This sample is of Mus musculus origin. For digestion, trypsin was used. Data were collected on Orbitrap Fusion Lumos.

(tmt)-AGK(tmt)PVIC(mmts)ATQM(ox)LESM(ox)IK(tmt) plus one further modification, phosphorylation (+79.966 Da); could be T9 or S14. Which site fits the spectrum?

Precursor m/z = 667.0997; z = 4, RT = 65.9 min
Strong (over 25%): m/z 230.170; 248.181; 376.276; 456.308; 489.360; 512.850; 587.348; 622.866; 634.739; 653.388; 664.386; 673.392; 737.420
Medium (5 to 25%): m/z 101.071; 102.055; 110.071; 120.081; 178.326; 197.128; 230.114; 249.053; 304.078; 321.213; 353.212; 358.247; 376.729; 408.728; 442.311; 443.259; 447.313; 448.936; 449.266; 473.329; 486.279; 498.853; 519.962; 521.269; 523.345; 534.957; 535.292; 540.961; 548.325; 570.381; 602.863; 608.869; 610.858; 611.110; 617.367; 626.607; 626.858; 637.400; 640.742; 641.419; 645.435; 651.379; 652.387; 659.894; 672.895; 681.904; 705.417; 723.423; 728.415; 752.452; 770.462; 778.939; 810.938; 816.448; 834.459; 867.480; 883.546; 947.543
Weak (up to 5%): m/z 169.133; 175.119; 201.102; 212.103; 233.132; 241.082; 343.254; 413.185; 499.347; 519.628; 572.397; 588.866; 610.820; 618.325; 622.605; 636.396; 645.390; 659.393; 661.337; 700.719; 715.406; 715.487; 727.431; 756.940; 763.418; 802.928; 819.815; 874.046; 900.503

ion(s): b9(2+) at 673.392, b10(2+) at 737.420 and b11(2+) at 810.938 | fits: S14 | does not fit: T9. Localized to S14: (tmt)-AGK(tmt)PVIC(mmts)ATQM(ox)LES(ph)M(ox)IK(tmt).

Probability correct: 99%
Peak identities:
101.071 imm Q
102.055 imm E
169.133 int(PV-CO)
197.128 int(PV)
212.103 int(TQ-H2O)
230.114 int(TQ)
230.170 intact tag
353.212 y4-H3PO4(2+)
358.247 b3(2+)
376.276 y1
456.308 b5(2+)
489.360 y2
512.850 b6(2+)
572.397 y3-CH4SO
587.348 b7(2+)
622.866 b8(2+)
636.396 y3
664.386 b9-H2O(2+)
673.392 b9(2+)
705.417 y4-H3PO4
715.487 b3
728.415 b10-H2O(2+)
737.420 b10(2+)
810.938 b11(2+)
834.459 y5-H3PO4
867.480 b12(2+)
947.543 y6-H3PO4